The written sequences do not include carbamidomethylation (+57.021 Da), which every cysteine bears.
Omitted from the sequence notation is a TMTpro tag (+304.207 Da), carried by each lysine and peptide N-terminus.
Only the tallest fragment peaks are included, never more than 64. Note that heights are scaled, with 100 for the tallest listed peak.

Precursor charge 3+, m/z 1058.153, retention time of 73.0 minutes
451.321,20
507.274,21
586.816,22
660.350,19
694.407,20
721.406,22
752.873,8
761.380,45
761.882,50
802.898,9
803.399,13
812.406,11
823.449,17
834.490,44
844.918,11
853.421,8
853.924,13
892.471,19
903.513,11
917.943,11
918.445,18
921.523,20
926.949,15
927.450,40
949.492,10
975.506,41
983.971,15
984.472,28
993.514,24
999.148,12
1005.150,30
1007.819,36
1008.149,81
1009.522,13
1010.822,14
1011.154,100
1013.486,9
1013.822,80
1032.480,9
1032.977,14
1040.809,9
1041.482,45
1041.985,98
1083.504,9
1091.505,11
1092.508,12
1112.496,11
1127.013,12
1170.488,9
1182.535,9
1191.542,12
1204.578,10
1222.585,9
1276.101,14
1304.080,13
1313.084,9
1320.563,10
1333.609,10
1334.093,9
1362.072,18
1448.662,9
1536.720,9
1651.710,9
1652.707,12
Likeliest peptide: SDTIISHNFSDTTENDTS(ph)ENEK (0.95)
PTMs: phosphorylation on S18 | Monoisotopic mass: 3171.4378 Da | Share of listed intensity explained: 53% | From protein: Protein phosphatase PPM12, putative (PF3D7_0704800, Q8IC22) | Protein positions: 606-627
Ion assignments:
451.321,20 y(1)
507.274,21 b(2)
586.816,22 b(8) 2+
660.350,19 b(9) 2+
694.407,20 y(3)
721.406,22 b(4)
752.873,8 b(11)-NH3 2+
761.380,45 b(11) 2+
761.882,50 b(11) 2+ isotope
802.898,9 b(12)-H2O 2+
803.399,13 b(12)-H2O 2+ isotope
812.406,11 n/a
823.449,17 y(4)
834.490,44 b(5)
844.918,11 n/a
853.421,8 b(13)-H2O 2+
853.924,13 b(13)-H2O 2+ isotope
892.471,19 y(5)-H3PO4
903.513,11 b(6)-H2O
917.943,11 b(14)-H2O 2+
918.445,18 b(14)-H2O 2+ isotope
921.523,20 b(6)
926.949,15 b(14) 2+
927.450,40 n/a
949.492,10 n/a
975.506,41 n/a
983.971,15 b(15) 2+
984.472,28 b(15) 2+ isotope
993.514,24 y(6)-H3PO4
999.148,12 n/a
1005.150,30 n/a
1007.819,36 n/a
1008.149,81 n/a
1009.522,13 n/a
1010.822,14 n/a
1011.154,100 n/a
1013.486,9 n/a
1013.822,80 n/a
1032.480,9 b(16)-H2O 2+
1032.977,14 b(16)-NH3 2+
1040.809,9 n/a
1041.482,45 b(16) 2+
1041.985,98 b(16) 2+ isotope
1083.504,9 b(17)-NH3 2+
1091.505,11 y(6)
1092.508,12 y(6) isotope
1112.496,11 n/a
1127.013,12 n/a
1170.488,9 n/a
1182.535,9 n/a
1191.542,12 n/a
1204.578,10 n/a
1222.585,9 y(8)-H3PO4
1276.101,14 n/a
1304.080,13 n/a
1313.084,9 n/a
1320.563,10 y(8)
1333.609,10 n/a
1334.093,9 n/a
1362.072,18 n/a
1448.662,9 n/a
1536.720,9 n/a
1651.710,9 y(11)
1652.707,12 y(11) isotope

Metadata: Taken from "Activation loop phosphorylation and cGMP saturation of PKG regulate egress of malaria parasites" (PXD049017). The specimen is from Plasmodium falciparum 3D7. Sample details: strain: 3D7; material: schizonts; treatment: compound 2 for 2 h then washout for 15 min; extract: phosphopeptides (SMOAC TiO2 and Fe-NTA), high pH reversed-phase fraction; tmt mix: PKG-GFP control, pkg T695A and pkg T695E lines (rapamycin treated), 3 biological x 2 technical replicates; fraction: 4. The enzyme used for digestion was trypsin. MS/MS on Orbitrap Eclipse, fragmentation by CID.